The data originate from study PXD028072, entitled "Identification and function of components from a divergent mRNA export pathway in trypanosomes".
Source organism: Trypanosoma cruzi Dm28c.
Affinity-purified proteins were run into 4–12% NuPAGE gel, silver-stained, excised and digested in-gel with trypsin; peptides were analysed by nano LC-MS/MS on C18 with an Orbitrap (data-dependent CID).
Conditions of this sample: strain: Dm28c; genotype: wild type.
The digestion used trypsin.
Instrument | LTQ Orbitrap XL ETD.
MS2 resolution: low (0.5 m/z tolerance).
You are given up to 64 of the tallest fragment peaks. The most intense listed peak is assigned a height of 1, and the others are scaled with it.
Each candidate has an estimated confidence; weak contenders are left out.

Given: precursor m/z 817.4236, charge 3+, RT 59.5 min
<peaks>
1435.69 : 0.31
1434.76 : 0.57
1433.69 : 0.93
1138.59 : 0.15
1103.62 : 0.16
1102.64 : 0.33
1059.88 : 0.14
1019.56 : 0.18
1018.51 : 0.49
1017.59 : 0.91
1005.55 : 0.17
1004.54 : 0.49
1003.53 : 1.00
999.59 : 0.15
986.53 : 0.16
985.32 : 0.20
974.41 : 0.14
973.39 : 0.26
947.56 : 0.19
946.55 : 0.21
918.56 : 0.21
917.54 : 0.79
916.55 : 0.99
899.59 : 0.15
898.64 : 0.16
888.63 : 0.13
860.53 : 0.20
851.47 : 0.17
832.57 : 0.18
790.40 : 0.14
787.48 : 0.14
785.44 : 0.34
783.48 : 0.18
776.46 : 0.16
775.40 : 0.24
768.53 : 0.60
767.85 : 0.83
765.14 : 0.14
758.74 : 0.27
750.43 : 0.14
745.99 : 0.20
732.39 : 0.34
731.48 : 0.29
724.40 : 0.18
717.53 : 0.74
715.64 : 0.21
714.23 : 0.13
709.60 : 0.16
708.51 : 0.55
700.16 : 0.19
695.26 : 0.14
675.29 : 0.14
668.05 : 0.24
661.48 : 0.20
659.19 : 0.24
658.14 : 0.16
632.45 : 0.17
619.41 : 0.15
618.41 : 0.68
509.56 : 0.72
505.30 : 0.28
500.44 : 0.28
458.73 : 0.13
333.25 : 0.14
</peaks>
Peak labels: y7²⁺ = 458.73, y8²⁺ = 509.56, b13-H2O²⁺ = 708.51, b13²⁺ = 717.53, y12²⁺ = 731.48, b14²⁺ = 767.85, y6 = 787.48, b15²⁺ = 832.57, y7 = 916.55, y8-H2O = 999.59, y8 = 1017.59, y8 isotope = 1018.51, b20²⁺ = 1138.59, b13 = 1433.69, b13 isotope = 1434.76
Peptide matches:
- [Delta:H(2)C(2)]-EVSTNTAM[Oxidation]IQTSKTEITELRR: 80%
Precursor neutral mass: 2449.249 Da